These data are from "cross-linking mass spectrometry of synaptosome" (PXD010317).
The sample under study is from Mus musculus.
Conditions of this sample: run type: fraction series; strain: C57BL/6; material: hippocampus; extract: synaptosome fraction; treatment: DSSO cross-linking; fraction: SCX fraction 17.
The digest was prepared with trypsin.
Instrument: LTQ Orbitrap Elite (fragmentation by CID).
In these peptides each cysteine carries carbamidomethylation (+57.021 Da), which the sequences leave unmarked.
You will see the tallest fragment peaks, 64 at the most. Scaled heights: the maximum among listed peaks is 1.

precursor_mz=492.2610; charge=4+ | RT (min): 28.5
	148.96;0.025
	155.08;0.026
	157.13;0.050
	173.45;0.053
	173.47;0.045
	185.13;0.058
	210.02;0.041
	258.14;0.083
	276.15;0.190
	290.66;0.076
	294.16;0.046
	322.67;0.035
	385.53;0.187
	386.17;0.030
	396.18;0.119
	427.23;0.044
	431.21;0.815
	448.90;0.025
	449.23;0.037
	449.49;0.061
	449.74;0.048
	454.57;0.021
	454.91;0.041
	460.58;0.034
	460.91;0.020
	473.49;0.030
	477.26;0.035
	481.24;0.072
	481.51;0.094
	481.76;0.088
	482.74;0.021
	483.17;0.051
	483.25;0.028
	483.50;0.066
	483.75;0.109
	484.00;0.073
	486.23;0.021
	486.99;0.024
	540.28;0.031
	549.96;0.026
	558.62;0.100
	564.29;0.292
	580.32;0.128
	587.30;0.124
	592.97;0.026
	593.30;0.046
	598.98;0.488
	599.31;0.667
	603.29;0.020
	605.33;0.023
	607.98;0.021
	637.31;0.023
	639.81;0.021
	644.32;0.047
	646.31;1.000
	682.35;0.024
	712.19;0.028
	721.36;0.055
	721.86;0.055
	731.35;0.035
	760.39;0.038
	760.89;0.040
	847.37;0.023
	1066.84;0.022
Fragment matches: {"258.14": "y2-H2O", "276.15": "y2", "294.16": "y5++", "322.67": "y6++", "449.49": "y16++++", "449.74": "y16++++ iso1", "460.58": "b12+++", "481.24": "y13+++", "564.29": "b15+++", "587.30": "y5", "598.98": "y16+++", "599.31": "y16+++ iso1", "644.32": "y6", "721.36": "y13++", "721.86": "y13++ iso1", "731.35": "y7"}
Suggested sequence: K[Carbamyl]PQKPVKEEQSGPVDEK
Assignment confidence: 25%
Competing matches: [Carbamyl]-KPQKPVKEEQSGPVDEK (10%)
The site of the modification is ambiguous.